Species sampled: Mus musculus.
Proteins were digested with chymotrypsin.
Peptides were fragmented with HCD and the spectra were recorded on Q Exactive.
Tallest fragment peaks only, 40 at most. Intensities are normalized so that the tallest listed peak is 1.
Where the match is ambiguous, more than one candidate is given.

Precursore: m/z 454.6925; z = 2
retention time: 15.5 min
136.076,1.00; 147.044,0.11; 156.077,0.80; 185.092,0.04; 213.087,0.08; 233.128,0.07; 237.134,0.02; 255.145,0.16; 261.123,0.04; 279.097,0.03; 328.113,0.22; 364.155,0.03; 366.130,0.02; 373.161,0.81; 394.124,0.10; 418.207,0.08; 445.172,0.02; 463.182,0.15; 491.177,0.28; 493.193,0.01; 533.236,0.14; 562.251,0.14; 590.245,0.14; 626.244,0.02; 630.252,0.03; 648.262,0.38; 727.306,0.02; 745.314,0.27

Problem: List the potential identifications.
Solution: YPDDYVH
ID confidence: 99%

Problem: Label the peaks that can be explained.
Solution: imm Y (136.076), y(1) (156.077), PD-28 internal (185.092), PD internal (213.087), a(2) (233.128), y(2)-18 (237.134), y(2) (255.145), b(2) (261.123), DY internal (279.097), PDD internal (328.113), y(6)-18^2+ (364.155), y(6)^2+ (373.161), DDY internal (394.124), y(3) (418.207), a(4) (463.182), b(4) (491.177), DDYV internal (493.193), y(4) (533.236), PDDYV internal (590.245), y(5)-18 (630.252), y(5) (648.262), y(6)-18 (727.306), y(6) (745.314)

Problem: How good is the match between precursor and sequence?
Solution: The calculated value is m/z 454.6929, and the resulting error is -0.8 ppm.